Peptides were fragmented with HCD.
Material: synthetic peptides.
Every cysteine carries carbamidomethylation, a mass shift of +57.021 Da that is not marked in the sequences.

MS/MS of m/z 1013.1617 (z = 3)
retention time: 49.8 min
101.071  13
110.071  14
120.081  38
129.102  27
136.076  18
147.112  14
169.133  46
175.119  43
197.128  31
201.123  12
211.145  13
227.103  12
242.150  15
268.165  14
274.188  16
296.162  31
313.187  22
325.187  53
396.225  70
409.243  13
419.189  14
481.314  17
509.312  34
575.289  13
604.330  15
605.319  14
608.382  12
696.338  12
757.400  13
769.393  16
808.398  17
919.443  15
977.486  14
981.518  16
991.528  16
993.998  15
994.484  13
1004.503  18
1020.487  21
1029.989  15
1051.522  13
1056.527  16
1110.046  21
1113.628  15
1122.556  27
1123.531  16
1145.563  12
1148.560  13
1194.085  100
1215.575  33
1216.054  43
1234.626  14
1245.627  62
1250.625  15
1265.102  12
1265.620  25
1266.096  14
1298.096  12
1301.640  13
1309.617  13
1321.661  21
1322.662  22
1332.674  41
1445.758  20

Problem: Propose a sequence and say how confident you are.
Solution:
#1 PVQALVGEDAAFSCFLSPKTNAEAMEVR (prob. 99%)

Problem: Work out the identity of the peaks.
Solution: 101.07 [Q immonium], 120.08 [F immonium], 169.13 [a2], 175.12 [y1], 197.13 [b2], 201.12 [internal LS], 274.19 [y2], 313.19 [internal QAL], 325.19 [b3], 396.23 [b4], 481.31 [a5], 509.31 [b5], 605.32 [y5], 608.38 [b6], 919.44 [y8], 994.00 [y17 2+], 1020.49 [y9], 1051.52 [b11], 1148.56 [y10], 1215.58 [y22 2+], 1245.63 [y11], 1265.10 [y23 2+], 1309.62 [b25-NH3 2+], 1321.66 [y24 2+], 1332.67 [y12], 1445.76 [y13]

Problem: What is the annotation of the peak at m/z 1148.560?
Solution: mz=1148.560; ion=y10; description=the last 10 residues (KTNAEAMEVR), charge 1+